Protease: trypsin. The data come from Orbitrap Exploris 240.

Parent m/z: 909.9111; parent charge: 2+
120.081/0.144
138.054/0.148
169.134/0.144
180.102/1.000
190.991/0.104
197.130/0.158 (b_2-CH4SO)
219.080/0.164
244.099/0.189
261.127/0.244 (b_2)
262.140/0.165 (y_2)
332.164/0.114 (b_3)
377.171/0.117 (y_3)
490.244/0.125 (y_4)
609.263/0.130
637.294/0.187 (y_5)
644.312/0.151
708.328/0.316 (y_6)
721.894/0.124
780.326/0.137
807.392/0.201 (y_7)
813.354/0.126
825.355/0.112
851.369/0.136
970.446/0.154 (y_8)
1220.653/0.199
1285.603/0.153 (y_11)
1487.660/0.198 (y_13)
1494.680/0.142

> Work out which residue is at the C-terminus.
Lysine, i.e. K.

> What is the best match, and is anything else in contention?
IM[Oxidation]ASDSDLYVAM[Oxidation]IDDK (0.99)

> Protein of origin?
Alpha-amylase (OLEA9_A096404, A0A8S0RI73), residues 376 to 391 (not unique: other genes encoding it, 2).

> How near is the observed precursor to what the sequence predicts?
The deviation from the calculated m/z of 909.9104 is +0.7 ppm.

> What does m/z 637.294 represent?
The peak at m/z 637.294 belongs to y_5, i.e. the last 5 residues (MIDDK), charge 1+.